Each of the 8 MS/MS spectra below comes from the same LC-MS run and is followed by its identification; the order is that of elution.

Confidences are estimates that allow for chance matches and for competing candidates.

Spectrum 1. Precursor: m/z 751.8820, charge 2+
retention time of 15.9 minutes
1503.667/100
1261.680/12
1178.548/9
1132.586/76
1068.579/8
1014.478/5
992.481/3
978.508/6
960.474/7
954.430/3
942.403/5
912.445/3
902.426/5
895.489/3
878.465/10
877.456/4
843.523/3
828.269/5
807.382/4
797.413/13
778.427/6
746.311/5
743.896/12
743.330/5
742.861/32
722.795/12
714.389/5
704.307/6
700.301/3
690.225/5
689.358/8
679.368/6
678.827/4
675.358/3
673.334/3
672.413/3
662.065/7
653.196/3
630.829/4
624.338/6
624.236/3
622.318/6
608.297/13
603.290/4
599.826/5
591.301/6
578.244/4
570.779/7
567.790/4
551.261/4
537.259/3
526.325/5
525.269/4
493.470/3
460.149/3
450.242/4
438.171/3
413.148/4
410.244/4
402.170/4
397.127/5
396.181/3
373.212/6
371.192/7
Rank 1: EIQPGTVAVGTM(+15.99)QR (confidence 90%)
Mods: oxidation on M12 | Share of listed intensity explained: 29%
Assignments: {"1132.586": "y(11)", "608.297": "b(6)-H2O", "878.465": "b(9)-NH3", "1068.579": "y(11)-CH4SO", "371.192": "b(3)", "622.318": "y(12)-NH3²⁺", "978.508": "y(9)", "714.389": "y(7)-CH4SO", "877.456": "y(8)", "525.269": "b(5)", "630.829": "y(12)²⁺", "551.261": "y(4)", "450.242": "b(4)-H2O", "895.489": "b(9)"}

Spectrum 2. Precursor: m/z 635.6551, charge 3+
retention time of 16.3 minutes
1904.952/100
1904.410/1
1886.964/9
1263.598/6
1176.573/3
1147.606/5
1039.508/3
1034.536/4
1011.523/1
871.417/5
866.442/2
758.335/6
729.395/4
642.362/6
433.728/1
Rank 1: RIDEEDIPAHSPIEQR (confidence 90%)
Mods: none | Share of listed intensity explained: 93%
Assignments: {"1904.952": "precursor", "758.335": "b(6)", "1263.598": "b(11)", "642.362": "y(5)", "871.417": "b(7)", "1147.606": "y(10)", "729.395": "y(6)", "1034.536": "y(9)", "1039.508": "b(9)", "1176.573": "b(10)", "866.442": "y(7)", "433.728": "y(7)²⁺"}

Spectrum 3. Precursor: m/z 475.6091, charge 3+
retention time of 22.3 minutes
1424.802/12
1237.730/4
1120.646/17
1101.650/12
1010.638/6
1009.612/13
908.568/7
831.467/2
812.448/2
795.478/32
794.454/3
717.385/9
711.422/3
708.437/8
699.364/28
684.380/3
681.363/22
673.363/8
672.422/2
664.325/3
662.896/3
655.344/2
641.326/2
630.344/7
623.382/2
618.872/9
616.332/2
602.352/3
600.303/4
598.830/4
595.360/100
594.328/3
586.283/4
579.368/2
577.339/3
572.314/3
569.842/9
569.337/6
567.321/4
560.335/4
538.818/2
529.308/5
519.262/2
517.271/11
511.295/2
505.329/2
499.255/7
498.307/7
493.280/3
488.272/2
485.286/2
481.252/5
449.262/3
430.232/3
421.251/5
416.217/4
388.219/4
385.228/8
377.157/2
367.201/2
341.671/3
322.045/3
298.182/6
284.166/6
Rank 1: TSVQTLSIPITHK (confidence 99%)
Mods: none | Share of listed intensity explained: 63%
Assignments: {"595.360": "y(5)", "795.478": "y(7)", "699.364": "b(7)-H2O", "1120.646": "y(10)-NH3", "1009.612": "y(9)", "517.271": "b(5)", "717.385": "b(7)", "618.872": "y(11)²⁺", "385.228": "y(3)", "708.437": "y(6)", "908.568": "y(8)", "630.344": "b(6)", "498.307": "y(4)", "499.255": "b(5)-H2O", "569.337": "y(10)²⁺", "298.182": "y(5)²⁺", "560.335": "y(10)-H2O²⁺", "388.219": "a(4)", "416.217": "b(4)", "602.352": "a(6)", "577.339": "y(5)-H2O", "430.232": "int QTLS", "812.448": "b(8)-H2O"}

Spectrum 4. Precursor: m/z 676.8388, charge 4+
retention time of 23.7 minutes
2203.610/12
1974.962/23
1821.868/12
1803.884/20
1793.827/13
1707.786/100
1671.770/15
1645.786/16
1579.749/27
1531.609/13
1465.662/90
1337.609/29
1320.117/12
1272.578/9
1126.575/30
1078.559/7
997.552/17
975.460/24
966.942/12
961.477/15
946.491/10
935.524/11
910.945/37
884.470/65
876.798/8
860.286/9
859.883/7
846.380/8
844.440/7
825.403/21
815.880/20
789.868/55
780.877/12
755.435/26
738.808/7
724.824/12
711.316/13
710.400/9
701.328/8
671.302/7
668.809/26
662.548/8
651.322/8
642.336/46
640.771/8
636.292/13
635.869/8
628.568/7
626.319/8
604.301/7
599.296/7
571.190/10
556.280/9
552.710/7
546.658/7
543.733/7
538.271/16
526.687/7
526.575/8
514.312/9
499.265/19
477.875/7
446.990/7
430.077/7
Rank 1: RTQQQLELEIENM(+15.99)GGHLNAYTSR (confidence 90%)
Mods: oxidation on M13 | Share of listed intensity explained: 52%
Assignments: {"1707.786": "y(15)", "1465.662": "y(13)", "884.470": "b(7)", "789.868": "y(14)²⁺", "642.336": "b(5)", "910.945": "y(16)²⁺", "1126.575": "b(9)", "755.435": "b(6)", "668.809": "y(12)²⁺", "975.460": "y(17)²⁺", "997.552": "b(8)", "538.271": "y(10)²⁺", "961.477": "y(8)", "966.942": "y(17)-NH3²⁺", "780.877": "y(14)-H2O²⁺", "724.824": "y(13)-NH3²⁺"}

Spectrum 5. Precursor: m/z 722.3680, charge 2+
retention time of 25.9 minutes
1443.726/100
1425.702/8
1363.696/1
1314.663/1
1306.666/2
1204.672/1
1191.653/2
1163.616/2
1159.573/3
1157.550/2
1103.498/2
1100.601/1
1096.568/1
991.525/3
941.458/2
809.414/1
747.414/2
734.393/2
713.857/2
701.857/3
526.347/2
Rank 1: HDSLGTVEVPFSR (confidence 90%)
Mods: none | Share of listed intensity explained: 78%
Assignments: {"1443.726": "precursor", "991.525": "y(9)", "713.857": "precursor-NH3²⁺", "1191.653": "y(11)", "734.393": "y(6)", "1306.666": "y(12)"}

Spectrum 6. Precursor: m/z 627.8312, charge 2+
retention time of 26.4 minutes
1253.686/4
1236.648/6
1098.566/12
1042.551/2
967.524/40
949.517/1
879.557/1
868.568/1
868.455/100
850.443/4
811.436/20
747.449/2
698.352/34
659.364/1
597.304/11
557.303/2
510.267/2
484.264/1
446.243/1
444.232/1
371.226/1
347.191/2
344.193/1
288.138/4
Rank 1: GVMVGLTSYATR (confidence 99%)
Mods: none | Share of listed intensity explained: 91%
Assignments: {"868.455": "y(8)", "967.524": "y(9)", "698.352": "y(6)", "811.436": "y(7)", "1098.566": "y(10)", "597.304": "y(5)", "850.443": "y(8)-H2O", "288.138": "b(3)", "510.267": "y(4)", "557.303": "b(6)", "444.232": "b(5)", "949.517": "y(9)-H2O", "484.264": "y(9)²⁺"}

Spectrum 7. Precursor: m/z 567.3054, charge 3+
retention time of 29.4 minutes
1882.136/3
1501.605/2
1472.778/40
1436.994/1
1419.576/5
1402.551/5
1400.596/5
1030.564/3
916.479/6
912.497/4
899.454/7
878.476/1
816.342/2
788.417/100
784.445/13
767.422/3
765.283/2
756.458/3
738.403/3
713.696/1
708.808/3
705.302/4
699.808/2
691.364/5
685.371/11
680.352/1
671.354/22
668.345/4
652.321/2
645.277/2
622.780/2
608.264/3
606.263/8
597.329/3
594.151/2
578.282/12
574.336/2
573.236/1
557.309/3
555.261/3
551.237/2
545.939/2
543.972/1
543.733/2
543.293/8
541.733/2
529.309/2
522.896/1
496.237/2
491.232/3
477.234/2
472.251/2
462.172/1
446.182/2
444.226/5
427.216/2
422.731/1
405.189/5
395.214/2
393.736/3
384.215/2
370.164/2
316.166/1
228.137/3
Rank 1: VQPFAQLQPITDSQK (confidence 99%)
Mods: none | Share of listed intensity explained: 68%
Assignments: {"788.417": "y(7)", "1472.778": "y(13)", "671.354": "b(6)", "784.445": "b(7)", "578.282": "y(5)", "685.371": "int PFAQLQ", "543.293": "b(5)", "899.454": "y(8)-NH3", "916.479": "y(8)", "691.364": "y(6)", "444.226": "int QPFA", "912.497": "b(8)", "557.309": "int PFAQL", "228.137": "b(2)", "767.422": "b(7)-NH3", "477.234": "y(4)", "472.251": "b(4)", "316.166": "int PFA"}

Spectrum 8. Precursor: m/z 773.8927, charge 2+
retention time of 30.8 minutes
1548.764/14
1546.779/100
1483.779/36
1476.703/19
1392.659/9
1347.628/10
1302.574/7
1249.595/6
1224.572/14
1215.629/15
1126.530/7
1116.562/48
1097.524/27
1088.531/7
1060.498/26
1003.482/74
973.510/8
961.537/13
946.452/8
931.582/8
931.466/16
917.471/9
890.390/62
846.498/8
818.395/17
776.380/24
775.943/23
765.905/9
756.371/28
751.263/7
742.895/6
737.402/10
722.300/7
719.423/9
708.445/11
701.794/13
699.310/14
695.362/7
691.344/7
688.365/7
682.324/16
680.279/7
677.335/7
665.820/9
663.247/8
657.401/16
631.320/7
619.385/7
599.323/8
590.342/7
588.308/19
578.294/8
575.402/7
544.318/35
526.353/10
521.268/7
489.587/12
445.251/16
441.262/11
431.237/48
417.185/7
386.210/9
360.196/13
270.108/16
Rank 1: ALM(+15.99)VLLDNEEDLR (confidence 90%)
Mods: oxidation on M3 | Share of listed intensity explained: 41%
Assignments: {"1546.779": "precursor", "1003.482": "y(8)", "890.390": "y(7)", "1116.562": "y(9)", "431.237": "b(4)", "544.318": "b(5)", "657.401": "b(6)", "1215.629": "y(10)", "360.196": "int LM(+15.99)V", "386.210": "y(3)-NH3", "599.323": "y(10)-H2O²⁺", "1126.530": "b(10)-H2O"}

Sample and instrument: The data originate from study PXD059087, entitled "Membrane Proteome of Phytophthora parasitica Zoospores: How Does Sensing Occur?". The sample analysed here came from Phytophthora nicotianae. Experimental condition: material: zoospore flagella membrane fraction; time: zoospore stage; medium: V8 liquid medium, then 2% water agar for 7 days, zoospores released in water; extract: membrane-enriched (Mem-PER), SDS-PAGE gel band in-gel tryptic digest. The proteins underwent trypsin digestion. Spectra were acquired on timsTOF Pro.